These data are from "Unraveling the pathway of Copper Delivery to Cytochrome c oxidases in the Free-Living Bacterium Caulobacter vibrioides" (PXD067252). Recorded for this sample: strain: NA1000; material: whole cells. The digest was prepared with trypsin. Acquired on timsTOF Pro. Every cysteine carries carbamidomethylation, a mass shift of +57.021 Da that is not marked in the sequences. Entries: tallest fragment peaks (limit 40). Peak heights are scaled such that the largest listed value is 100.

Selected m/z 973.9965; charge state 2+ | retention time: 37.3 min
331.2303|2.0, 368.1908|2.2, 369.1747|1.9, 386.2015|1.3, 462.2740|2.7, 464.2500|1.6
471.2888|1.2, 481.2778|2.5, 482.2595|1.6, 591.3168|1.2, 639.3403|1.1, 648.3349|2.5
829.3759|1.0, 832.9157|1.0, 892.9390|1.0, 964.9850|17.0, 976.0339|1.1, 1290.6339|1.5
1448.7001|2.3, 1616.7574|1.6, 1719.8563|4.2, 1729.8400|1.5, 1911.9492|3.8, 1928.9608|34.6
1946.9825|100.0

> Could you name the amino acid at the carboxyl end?
Lysine, i.e. K.

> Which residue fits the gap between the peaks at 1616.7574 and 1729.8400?
Here the gap is 113.0826, a match for leucine or isoleucine (L/I) with its residue mass of 113.0841.

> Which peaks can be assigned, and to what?
331.2303 is y3 +IAK, 462.2740 is y4 +M, 591.3168 is y5 +E, 648.3349 is y6 +G, 1290.6339 is y12, 1448.7001 is y14 +SA, 1719.8563 is y17 +GTI, 386.2015 is b4, 1616.7574 is b16, 1729.8400 is b17 +I, 368.1908 is b4-H2O, 369.1747 is b4-NH3, 481.2778 is b5-H2O, 482.2595 is b5-NH3, 639.3403 is b7-H2O, 964.9850 is parent-H2O^2, 1946.9825 is parent

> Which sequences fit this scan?
QVGTISANGDKEVGEMIAK [near certain, 99%]

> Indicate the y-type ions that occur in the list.
y3, y4, y5, y6, y12, y14 and y17.